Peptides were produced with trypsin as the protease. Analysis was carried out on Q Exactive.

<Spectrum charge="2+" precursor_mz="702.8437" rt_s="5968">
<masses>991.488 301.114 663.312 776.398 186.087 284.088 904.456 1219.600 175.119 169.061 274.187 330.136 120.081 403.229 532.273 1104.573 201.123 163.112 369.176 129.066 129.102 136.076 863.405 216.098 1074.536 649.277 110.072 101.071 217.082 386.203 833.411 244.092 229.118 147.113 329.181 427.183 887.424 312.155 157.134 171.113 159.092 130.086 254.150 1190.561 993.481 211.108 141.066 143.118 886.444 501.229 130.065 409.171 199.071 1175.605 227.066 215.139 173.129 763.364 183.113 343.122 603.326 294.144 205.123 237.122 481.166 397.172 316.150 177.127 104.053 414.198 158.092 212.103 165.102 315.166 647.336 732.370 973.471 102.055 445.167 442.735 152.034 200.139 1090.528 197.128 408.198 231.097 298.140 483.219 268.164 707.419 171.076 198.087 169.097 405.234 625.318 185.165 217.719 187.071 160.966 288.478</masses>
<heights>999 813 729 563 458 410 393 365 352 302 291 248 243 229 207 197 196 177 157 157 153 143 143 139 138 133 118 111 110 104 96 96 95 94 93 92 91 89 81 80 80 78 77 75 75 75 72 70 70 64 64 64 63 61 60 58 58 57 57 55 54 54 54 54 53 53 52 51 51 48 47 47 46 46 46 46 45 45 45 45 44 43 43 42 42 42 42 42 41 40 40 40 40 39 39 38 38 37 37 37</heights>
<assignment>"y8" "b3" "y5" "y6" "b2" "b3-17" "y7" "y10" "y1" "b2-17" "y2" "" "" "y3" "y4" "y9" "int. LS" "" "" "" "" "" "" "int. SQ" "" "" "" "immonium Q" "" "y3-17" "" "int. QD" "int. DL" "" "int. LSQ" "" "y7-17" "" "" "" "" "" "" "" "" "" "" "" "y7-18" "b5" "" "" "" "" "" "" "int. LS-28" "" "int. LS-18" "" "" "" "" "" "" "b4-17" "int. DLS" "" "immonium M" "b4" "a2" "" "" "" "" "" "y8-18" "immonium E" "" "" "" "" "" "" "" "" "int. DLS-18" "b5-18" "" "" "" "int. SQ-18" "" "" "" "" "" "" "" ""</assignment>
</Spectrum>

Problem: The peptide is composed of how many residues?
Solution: Residues: 12.

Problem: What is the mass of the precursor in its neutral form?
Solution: It is 1403.673 Da, since (m/z − 1.00728) × 2 gives that value.

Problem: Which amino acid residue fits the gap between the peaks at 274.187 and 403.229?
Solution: Gap of 129.042 observed, consistent with residue mass 129.043 for glutamate (E).

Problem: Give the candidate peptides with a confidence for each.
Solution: GQDLSQIMEEVR [0.99]

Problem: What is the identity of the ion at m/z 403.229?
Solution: m/z: 403.229 | Ion: y3 | Description: the last 3 residues (EVR), charge 1+

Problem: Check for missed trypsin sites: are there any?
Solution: No, none.

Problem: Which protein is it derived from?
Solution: Keratin 18b (LOC127372203, A0A8C4E1D4), residues 255 to 266; the same sequence is also encoded elsewhere (other genes: 1).

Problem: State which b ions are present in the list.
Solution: b2, b3, b4 and b5.